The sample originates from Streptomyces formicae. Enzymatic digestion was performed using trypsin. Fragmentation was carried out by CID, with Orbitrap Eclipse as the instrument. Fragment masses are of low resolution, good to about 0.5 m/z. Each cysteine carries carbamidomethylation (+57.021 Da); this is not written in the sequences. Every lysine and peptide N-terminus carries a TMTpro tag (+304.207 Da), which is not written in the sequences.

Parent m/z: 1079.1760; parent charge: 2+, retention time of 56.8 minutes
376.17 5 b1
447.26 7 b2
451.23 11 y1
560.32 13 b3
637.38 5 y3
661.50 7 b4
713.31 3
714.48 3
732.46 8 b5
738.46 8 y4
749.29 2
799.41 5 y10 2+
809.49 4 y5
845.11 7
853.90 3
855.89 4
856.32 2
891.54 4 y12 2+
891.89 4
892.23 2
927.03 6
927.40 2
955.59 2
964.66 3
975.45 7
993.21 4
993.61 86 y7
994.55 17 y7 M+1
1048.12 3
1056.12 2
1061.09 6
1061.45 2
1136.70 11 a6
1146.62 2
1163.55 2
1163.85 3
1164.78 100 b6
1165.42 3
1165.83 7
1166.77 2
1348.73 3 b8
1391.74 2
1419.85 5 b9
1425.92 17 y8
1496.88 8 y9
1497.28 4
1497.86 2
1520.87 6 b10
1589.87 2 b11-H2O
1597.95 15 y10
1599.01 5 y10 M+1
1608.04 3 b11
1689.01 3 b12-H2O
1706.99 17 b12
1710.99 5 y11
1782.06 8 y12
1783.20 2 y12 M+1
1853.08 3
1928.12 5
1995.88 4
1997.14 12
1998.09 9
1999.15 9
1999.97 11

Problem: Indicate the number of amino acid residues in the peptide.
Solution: 13 residues.

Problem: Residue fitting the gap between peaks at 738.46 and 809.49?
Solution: A difference of 71.03 is observed; it matches alanine (A), residue mass 71.04.

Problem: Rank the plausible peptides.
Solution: AALTAKPSATSVK (firm, 99%)